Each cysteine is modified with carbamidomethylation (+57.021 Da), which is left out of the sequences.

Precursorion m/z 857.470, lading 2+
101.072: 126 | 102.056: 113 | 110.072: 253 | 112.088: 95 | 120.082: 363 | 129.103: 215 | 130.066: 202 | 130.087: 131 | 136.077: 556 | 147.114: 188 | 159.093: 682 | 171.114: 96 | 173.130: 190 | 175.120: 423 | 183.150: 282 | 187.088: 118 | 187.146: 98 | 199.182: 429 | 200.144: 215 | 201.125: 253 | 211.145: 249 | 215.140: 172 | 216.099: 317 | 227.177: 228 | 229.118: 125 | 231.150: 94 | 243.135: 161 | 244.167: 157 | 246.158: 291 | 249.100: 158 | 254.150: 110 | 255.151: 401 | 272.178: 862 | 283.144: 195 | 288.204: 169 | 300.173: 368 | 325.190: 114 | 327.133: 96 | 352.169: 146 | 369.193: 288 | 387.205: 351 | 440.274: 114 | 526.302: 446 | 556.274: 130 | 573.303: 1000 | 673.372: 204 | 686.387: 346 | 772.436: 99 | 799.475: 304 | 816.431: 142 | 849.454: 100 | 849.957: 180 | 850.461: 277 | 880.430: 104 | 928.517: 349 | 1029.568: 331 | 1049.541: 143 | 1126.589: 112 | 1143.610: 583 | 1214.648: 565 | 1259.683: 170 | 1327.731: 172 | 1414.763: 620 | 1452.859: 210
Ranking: {"WLSLANTELLPTEAR": "firm, 99%"}
Modified residues: none
Chemical formula: C77H124N20O24
Calculated mass: 1712.9097 Da
Share of listed intensity explained: 57%
Bonds covered: 11 of 14
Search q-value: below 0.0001
Source protein: Translation elongation factor EF1B gamma (CAM1, A0A1D8PKC3)
Location: 91-105
Organism: Candida albicans
Explained peaks:
101.072: 126 n/a | 102.056: 113 Imm-E | 110.072: 253 n/a | 112.088: 95 Imm-R-NH3 | 120.082: 363 n/a | 129.103: 215 n/a | 130.066: 202 n/a | 130.087: 131 n/a | 136.077: 556 n/a | 147.114: 188 n/a | 159.093: 682 Imm-W | 171.114: 96 n/a | 173.130: 190 int. LS-CO | 175.120: 423 y1 | 183.150: 282 int. LP-CO | 187.088: 118 n/a | 187.146: 98 n/a | 199.182: 429 n/a | 200.144: 215 n/a | 201.125: 253 int. LS | 211.145: 249 int. LP | 215.140: 172 int. EL-CO | 216.099: 317 int. NT | 227.177: 228 n/a | 229.118: 125 n/a | 231.150: 94 n/a | 243.135: 161 int. EL | 244.167: 157 n/a | 246.158: 291 y2 | 249.100: 158 n/a | 254.150: 110 n/a | 255.151: 401 n/a | 272.178: 862 a2 | 283.144: 195 n/a | 288.204: 169 n/a | 300.173: 368 b2 | 325.190: 114 n/a | 327.133: 96 n/a | 352.169: 146 n/a | 369.193: 288 b3-H2O | 387.205: 351 b3 | 440.274: 114 n/a | 526.302: 446 n/a | 556.274: 130 y5-NH3 | 573.303: 1000 y5 | 673.372: 204 n/a | 686.387: 346 y6 | 772.436: 99 n/a | 799.475: 304 y7 | 816.431: 142 n/a | 849.454: 100 n/a | 849.957: 180 n/a | 850.461: 277 n/a | 880.430: 104 n/a | 928.517: 349 y8 | 1029.568: 331 y9 | 1049.541: 143 n/a | 1126.589: 112 y10-NH3 | 1143.610: 583 y10 | 1214.648: 565 y11 | 1259.683: 170 n/a | 1327.731: 172 y12 | 1414.763: 620 y13 | 1452.859: 210 n/a
Probable second peptide in the scan: LINDPINYVFPNAPK, charge 2, m/z 857.97; its peaks: 147.114: y1, 227.177: b2, 244.167: y2, 526.302: y5, 673.372: y6, 772.436: y7, 1259.683: y11

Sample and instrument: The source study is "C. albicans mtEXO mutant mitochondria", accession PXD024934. The sample originates from Candida albicans. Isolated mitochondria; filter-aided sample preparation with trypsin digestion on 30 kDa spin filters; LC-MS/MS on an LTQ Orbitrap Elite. Enzymatic digestion was performed using trypsin. Fragment spectra were generated by HCD and measured on LTQ Orbitrap Elite.